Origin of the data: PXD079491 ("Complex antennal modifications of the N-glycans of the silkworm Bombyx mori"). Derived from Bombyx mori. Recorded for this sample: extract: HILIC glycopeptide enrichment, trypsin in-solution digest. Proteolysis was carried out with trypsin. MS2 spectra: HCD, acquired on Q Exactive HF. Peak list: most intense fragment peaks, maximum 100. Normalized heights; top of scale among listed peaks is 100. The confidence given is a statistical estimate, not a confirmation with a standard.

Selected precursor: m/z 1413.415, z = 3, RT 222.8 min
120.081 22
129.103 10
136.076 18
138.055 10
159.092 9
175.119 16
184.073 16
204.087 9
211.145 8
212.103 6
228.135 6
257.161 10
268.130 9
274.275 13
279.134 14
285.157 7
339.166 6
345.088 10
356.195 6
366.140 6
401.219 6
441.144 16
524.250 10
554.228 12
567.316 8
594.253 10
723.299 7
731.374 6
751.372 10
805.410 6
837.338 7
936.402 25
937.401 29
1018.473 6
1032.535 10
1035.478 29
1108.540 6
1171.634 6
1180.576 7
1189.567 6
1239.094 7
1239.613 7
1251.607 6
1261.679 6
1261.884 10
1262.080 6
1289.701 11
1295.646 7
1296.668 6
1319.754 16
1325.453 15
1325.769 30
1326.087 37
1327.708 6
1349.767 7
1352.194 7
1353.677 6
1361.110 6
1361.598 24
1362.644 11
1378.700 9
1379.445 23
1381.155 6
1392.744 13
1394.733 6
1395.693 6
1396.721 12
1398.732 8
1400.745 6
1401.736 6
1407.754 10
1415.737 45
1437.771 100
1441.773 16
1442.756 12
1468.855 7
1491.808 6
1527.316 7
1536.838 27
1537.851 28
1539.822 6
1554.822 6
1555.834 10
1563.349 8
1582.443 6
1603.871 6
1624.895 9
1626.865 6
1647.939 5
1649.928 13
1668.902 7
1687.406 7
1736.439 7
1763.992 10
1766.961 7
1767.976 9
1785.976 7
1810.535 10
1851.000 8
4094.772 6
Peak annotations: 175.119 (y1); 1437.771 (y11); 1536.838 (y12); 1649.928 (y13); 594.253 (b5); 723.299 (b6); 837.338 (b7); 936.402 (b8); 1035.478 (b9); 120.081 (imm(F)); 136.076 (imm(Y)); 159.092 (imm(W)); 937.401 (b8 isotope); 1537.851 (y12 isotope)
Best candidate: (+57.02)-SYTNAENVVPTSTFSAINLFYVLLVPAVILWYAYWR [40%]